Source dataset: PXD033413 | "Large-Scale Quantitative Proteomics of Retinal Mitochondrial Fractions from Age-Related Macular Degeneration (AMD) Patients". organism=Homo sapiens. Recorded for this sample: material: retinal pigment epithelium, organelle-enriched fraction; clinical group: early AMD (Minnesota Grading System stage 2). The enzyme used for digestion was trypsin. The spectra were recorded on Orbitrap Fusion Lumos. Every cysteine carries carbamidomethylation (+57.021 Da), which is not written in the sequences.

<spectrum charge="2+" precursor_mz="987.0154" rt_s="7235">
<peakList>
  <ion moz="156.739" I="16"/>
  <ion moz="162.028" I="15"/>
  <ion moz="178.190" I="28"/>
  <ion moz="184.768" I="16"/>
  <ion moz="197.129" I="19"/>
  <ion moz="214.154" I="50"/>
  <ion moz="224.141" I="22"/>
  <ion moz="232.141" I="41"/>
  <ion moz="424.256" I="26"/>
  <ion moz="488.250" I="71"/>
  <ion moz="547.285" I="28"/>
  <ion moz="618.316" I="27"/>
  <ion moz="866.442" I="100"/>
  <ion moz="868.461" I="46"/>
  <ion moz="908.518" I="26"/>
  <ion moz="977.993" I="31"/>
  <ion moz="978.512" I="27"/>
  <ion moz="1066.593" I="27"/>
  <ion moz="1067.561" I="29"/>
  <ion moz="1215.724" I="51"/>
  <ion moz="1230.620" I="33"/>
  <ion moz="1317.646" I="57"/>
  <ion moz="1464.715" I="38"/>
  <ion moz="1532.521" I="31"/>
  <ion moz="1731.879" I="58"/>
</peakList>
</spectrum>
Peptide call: QLPGLFSYAQHIASIDGR (99%)
Calculated monoisotopic mass: 1972.0167 Da
Precursor mass error: -0.2 ppm
Intensity explained: 64%
Bonds covered: 9 of 17
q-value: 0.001
From protein: Mitochondrial carrier homolog 2 (MTCH2, Q9Y6C9)
Position in protein: 50-67
Specificity: one end was not made by the enzyme
Order not fixed by the main ion series: Q1-L2, P3-L5, A9-Q10, H11-I12, S14-D16, G17-R18
Assignments: 214.15 a(2), 224.14 b(2)-H2O, 232.14 y(2), 547.29 y(5), 618.32 y(6), 866.44 y(16)++, 868.46 y(8), 977.99 parent-H2O++, 978.51 parent-NH3++, 1067.56 y(10), 1230.62 y(11), 1317.65 y(12), 1464.72 y(13), 1731.88 y(16)